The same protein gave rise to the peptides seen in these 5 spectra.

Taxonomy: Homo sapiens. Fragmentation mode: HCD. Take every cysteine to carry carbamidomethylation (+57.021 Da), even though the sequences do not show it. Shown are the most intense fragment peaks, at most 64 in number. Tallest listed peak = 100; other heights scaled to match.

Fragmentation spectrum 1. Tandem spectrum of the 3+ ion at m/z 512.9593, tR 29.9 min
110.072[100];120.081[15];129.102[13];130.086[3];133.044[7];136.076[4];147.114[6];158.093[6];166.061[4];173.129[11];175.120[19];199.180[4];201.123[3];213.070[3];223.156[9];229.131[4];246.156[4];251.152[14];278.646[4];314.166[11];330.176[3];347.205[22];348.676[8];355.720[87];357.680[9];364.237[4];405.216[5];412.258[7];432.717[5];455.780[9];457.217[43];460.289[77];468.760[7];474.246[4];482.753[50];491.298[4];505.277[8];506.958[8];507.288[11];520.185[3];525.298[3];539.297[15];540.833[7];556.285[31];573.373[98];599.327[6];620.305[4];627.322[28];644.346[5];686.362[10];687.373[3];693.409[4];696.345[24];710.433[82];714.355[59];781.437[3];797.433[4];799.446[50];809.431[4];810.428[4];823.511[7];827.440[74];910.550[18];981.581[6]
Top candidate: RGGADVASIHLLTAR (high, 99%)
Ions assigned:
110.07  imm. H
158.09  y1-NH3
173.13  internal SI-CO
175.12  y1
201.12  internal SI
223.16  internal IH-CO
229.13  y2-NH3
246.16  y2
251.15  internal IH
278.65  b6²⁺
314.17  b7²⁺
330.18  y3-NH3
347.21  y3
348.68  b8-H2O²⁺
355.72  y6²⁺
357.68  b8²⁺
364.24  internal IHL
405.22  b9-H2O²⁺
412.26  y7²⁺
455.78  y8²⁺
457.22  b5
460.29  y4
482.75  b10²⁺
491.30  y9²⁺
506.96  precursor-H2O³⁺
507.29  precursor-NH3³⁺
539.30  b11²⁺
540.83  y10²⁺
556.29  b6
573.37  y5
599.33  a7
627.32  b7
686.36  a8
693.41  y6-NH3
696.35  b8-H2O
710.43  y6
714.36  b8
799.45  a9
809.43  b9-H2O
823.51  y7
827.44  b9
910.55  y8
981.58  y9

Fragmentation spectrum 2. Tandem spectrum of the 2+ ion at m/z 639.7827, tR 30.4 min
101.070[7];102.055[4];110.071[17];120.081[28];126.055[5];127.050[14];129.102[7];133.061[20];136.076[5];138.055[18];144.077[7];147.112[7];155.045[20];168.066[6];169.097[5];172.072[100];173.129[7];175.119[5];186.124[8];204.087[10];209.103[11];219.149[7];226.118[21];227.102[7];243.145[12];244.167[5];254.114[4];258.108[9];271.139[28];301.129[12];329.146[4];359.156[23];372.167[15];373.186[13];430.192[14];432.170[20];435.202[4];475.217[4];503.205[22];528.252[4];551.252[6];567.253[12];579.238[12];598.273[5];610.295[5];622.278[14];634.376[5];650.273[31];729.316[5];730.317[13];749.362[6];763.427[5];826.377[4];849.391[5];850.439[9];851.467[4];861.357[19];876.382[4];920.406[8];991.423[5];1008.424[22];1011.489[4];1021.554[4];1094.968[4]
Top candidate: GNVFMYHAPEN (high, 99%)
Ions assigned:
102.06  imm. E
110.07  imm. H
120.08  imm. F
133.06  y1
136.08  imm. Y
144.08  a2
155.05  b2-NH3
169.10  internal AP
172.07  b2
209.10  internal HA
227.10  internal PE
243.15  a3
254.11  b3-NH3
271.14  b3
301.13  internal YH
359.16  y3
372.17  internal YHA
430.19  y4
432.17  internal MYH
435.20  internal HAPE
503.21  internal MYHA
567.25  y5
579.24  internal FMYH
730.32  y6
861.36  y7
920.41  b8
1008.42  y8

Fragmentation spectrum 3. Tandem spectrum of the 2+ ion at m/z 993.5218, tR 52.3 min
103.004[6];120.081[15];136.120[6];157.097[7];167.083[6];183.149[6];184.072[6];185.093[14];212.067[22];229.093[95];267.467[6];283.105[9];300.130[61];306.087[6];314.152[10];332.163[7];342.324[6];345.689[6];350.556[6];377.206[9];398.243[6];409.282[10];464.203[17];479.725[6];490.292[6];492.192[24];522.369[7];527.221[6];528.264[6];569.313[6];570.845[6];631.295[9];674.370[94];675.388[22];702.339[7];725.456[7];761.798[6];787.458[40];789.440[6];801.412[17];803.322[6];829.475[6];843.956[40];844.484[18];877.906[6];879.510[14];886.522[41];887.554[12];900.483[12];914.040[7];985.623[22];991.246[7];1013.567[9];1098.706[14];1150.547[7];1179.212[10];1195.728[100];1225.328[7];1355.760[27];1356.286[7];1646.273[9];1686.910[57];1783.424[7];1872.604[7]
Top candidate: NNAPSFCPLVVLPSLTEK (high, 99%)
Ions assigned:
120.08  imm. F
157.10  internal PS-CO
167.08  internal PS-H2O
185.09  internal PS
212.07  b2-NH3
229.09  b2
283.11  b3-NH3
300.13  b3
314.15  internal PSF-H2O
332.16  internal PSF
377.21  y3
409.28  internal PLVV
490.29  y4
492.19  internal PSFC
528.26  internal PSLTE
674.37  y6
787.46  y7
843.96  y15²⁺
886.52  y8
1195.73  y11
1355.76  y12
1686.91  y15

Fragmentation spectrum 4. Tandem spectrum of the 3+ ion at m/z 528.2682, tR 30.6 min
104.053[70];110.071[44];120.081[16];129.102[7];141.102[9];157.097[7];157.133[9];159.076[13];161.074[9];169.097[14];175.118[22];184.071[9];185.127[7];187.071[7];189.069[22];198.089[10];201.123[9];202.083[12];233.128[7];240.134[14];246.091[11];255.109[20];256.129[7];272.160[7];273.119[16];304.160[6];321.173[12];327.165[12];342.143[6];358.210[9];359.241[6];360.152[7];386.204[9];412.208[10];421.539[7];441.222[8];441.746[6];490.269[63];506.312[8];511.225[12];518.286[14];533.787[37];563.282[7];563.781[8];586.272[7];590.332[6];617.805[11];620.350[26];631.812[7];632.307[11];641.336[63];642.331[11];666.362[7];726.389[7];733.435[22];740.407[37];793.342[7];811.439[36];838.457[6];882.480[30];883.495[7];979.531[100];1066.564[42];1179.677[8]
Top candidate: MGGSALSPAAVISHER (high, 99%)
Ions assigned:
104.05  imm. M
110.07  imm. H
141.10  internal PA-CO
157.13  internal AL-CO
159.08  internal SA
161.07  a2
169.10  internal PA
175.12  y1
184.07  internal GGS-H2O
185.13  internal AL
189.07  b2
201.12  internal LS
202.08  internal GGS
240.13  internal PAA
246.09  b3
256.13  internal SPA
272.16  internal SAL
273.12  internal GGSA
304.16  y2
321.17  y5²⁺
327.17  internal SPAA
441.22  y3
441.75  y8²⁺
490.27  y9²⁺
511.23  y4-NH3
533.79  y10²⁺
586.27  b7-H2O
590.33  y11²⁺
641.34  y5
726.39  y15²⁺
740.41  y6
811.44  y7
882.48  y8
979.53  y9
1066.56  y10

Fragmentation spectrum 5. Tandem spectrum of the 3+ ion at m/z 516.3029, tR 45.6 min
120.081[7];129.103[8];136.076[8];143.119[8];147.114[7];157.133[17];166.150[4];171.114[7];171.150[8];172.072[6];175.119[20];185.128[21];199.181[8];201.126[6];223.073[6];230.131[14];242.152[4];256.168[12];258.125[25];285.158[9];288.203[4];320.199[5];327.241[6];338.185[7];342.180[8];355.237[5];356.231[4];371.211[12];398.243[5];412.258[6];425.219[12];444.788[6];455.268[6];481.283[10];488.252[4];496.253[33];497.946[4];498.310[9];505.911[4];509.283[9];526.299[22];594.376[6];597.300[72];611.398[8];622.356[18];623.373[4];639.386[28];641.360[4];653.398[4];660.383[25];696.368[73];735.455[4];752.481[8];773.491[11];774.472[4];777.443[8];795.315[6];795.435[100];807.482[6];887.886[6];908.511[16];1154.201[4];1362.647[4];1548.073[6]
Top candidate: LAAVGNLIVVTASYR (high, 99%)
Ions assigned:
136.08  imm. Y
143.12  internal AV-CO
157.13  a2
171.11  internal AV
172.07  internal GN
175.12  y1
185.13  b2
201.13  internal VT
242.15  internal AAV
256.17  b3
285.16  internal GNL
327.24  a4
338.19  y2
342.18  internal AVGN
355.24  b4
398.24  internal GNLI
412.26  b5
425.22  y3
496.25  y4
526.30  b6
597.30  y5
622.36  b7-NH3
639.39  b7
696.37  y6
752.48  b8
795.44  y7
908.51  y8

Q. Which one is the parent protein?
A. Thyroglobulin (TG, P01266).